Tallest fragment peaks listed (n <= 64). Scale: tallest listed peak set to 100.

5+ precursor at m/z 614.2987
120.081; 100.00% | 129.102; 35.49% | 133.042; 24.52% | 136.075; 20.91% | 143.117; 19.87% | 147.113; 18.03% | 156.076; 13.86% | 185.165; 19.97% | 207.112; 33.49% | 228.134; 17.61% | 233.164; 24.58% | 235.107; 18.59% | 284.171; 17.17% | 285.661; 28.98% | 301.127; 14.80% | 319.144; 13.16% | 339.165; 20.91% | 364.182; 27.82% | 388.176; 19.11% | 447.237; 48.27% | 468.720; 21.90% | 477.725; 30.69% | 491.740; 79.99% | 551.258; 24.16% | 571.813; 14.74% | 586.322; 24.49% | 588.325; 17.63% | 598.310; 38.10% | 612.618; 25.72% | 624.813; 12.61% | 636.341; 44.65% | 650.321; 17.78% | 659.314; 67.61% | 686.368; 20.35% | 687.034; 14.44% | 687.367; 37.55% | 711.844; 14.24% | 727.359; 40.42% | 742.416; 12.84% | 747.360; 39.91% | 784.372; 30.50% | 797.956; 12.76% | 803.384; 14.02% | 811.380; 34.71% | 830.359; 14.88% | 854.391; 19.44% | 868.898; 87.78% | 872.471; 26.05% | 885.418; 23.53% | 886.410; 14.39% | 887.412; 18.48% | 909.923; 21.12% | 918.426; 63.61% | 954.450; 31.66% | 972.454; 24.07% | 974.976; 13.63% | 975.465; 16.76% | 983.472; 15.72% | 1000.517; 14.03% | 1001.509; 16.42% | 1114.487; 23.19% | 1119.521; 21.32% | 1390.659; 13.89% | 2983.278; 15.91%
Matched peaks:
m/z 147.113: y1+ +K
m/z 284.171: y2+ +H
m/z 447.237: y3+ +Y
m/z 659.314: y5+ +PD
m/z 918.426: y7+ +C[Carbamidomethyl]V
m/z 711.844: y11++
m/z 747.360: y12++ +A
m/z 811.380: y13++ +Q
m/z 868.898: y14++ +D
m/z 612.618: y15+++ +V
m/z 974.976: y16++ +I
m/z 650.321: y16+++
m/z 388.176: b3+ +C[Carbamidomethyl]AR
m/z 598.310: b5+ +PL
m/z 727.359: b6+ +E
m/z 364.182: b6++
m/z 784.372: b7+ +G
m/z 885.418: b8+ +T
m/z 972.454: b9+ +S
m/z 1119.521: b10+ +F
m/z 129.102: y1-H2O+
m/z 909.923: y15-NH3++
m/z 954.450: b9-H2O+
m/z 477.725: b9-H2O++
m/z 551.258: b10-H2O++
m/z 133.042: a1+
m/z 207.112: int SF-CO
m/z 235.107: int SF
m/z 301.127: int YH
m/z 120.081: imm. F
m/z 136.075: imm. Y
Sequence: C[Carbamidomethyl]ARPLEGTSFIVDQANRPHC[Carbamidomethyl]VPDYHK
Chance of being right: 99%
PTMs: carbamidomethylation on C1 and carbamidomethylation on C20
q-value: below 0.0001
Protein: Zyxin (ZYX, Q15942)
Precursor neutral mass: 3066.457 Da
Cleavage: one end was not made by the enzyme
Residues the ladder does not order: C1-R3, P4-L5, N16-H19, C20-V21, P22-D23

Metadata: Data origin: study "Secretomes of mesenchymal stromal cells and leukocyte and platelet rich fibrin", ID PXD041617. organism=Homo sapiens. Digestion was done with trypsin. Note that the data were acquired on LTQ Orbitrap Elite with HCD fragmentation.